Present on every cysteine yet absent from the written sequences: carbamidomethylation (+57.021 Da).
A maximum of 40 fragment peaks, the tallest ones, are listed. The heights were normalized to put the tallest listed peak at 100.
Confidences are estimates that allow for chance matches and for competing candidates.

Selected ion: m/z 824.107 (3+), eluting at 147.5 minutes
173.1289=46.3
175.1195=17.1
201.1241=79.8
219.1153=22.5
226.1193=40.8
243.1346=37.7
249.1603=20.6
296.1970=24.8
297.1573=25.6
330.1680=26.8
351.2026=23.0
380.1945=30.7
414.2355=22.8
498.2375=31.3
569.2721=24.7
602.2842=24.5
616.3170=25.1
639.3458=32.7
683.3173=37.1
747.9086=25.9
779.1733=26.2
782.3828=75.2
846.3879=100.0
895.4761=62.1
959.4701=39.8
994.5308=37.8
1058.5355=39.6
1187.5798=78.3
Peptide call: FAPQATLQLLSIEVIYNAM(ox)GFK (confidence 90%)
Modifications: oxidation on M19
Molecular formula: C115H180N26O32S
Intensity explained: 56%
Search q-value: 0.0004
Protein: Mitochondrial carrier protein (THAPSDRAFT_21069, B8BSF4)
Residues: 259-280
Neutral mass: 2469.299 Da
Peaks accounted for:
219.12 → b2
297.16 → int(APQ)
330.17 → int(SIE)
351.20 → y3
414.24 → int(QATL)
498.24 → y4
569.27 → y5
616.32 → b6
639.35 → int(PQATLQ)
683.32 → y6
782.38 → y7-CH4SO
846.39 → y7
959.47 → y8
1058.54 → y9
1187.58 → y10

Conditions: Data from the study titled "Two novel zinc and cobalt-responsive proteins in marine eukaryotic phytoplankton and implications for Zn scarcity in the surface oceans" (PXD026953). enzyme=trypsin. Data were collected on Q Exactive.